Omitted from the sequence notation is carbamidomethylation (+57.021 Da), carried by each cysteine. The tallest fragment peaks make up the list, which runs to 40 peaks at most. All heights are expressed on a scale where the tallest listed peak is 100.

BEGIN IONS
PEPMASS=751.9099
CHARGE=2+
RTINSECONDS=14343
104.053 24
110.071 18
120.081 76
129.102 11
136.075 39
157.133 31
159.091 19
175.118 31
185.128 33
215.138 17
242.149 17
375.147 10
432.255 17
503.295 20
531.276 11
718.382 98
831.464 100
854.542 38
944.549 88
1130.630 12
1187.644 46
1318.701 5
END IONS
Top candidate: ALMGWLLSQAGSIR, probability 0.99
Molecular formula: C67H111N19O18S; Calculated mass: 1501.8075 Da; Precursor error: -1.5 ppm; Explained intensity: 70%; Bonds covered: 9 of 13; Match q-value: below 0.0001; From protein: Transcriptional factor-related protein (PP_2541, Q88JV6); Species: Pseudomonas putida; Observed mass: 1501.805 Da; Order not fixed by the main ion series: A1-L2, S8-Q9, G11-I13
Fragment annotation: 831.464: y8, 718.382: y7, 944.549: y9, 1187.644: y11, 185.128: b2, 157.133: a2, 175.118: y1, 104.053: immonium M, 503.295: y5, 159.091: immonium W, 432.255: y4, 1130.630: y10, 375.147: int(MGW), 1318.701: y12

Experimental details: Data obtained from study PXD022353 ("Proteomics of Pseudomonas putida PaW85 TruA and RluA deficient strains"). The origin of the sample is Pseudomonas putida KT2440. Sample conditions: strain: PaW85 (KT2440 isogenic); material: whole cells; genotype: rluA deletion; medium: M9 glucose + casamino acids; time: mid-log phase. The protein sample was treated with trypsin for digestion. The peptides were measured on LTQ Orbitrap XL.